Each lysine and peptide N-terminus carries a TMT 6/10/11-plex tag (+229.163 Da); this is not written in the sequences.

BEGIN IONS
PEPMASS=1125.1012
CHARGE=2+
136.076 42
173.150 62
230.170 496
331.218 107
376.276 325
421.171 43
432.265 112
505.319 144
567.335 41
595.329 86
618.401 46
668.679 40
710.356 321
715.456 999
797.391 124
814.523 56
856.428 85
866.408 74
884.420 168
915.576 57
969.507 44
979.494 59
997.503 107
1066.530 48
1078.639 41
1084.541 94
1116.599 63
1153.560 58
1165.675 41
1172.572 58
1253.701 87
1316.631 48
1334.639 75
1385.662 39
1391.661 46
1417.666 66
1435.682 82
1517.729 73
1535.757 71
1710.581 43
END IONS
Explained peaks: y(1) +K (376.276) | y(2) +E (505.319) | y(3) +L (618.401) | y(4) +P (715.456) | y(5) +V (814.523) | y(6) +T (915.576) | y(7) +Y (1078.639) | y(8) +S (1165.675) | b(1) +T (331.218) | b(2) +T (432.265) | b(3) +Y (595.329) | b(4) +D (710.356) | b(5) +S (797.391) | b(6) +S (884.420) | b(7) +L (997.503) | b(8) +S (1084.541) | b(10) +SY (1334.639) | b(11) +T (1435.682) | b(6)-H2O (866.408) | b(7)-H2O (979.494) | b(8)-H2O (1066.530) | b(9)-H2O (1153.560) | b(10)-H2O (1316.631) | b(11)-H2O (1417.666) | a(3) (567.335) | a(6) (856.428) | a(7) (969.507) | precursor-NH3++ (1116.599) | imm(Y) (136.076) | intact tag (230.170)
Top hit: TTYDSSLSSYTVPLEK
Certainty: 99%
Close rivals: -
Modified residues: only the fixed ones; Calculated mass: 2248.1880 Da; Error: -0.1 ppm; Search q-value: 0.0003; From protein: Ataxin 2 like (ATXN2L, A0A8C0R9B6); Taxon: Canis lupus; Precursor neutral mass: 2248.188 Da

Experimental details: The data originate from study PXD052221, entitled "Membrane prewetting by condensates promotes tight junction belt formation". Origin (species): Canis lupus familiaris. Experimental condition: strain: MDCK-II. Digestion of the proteins employed trypsin. Note that the instrument was Orbitrap Fusion Lumos.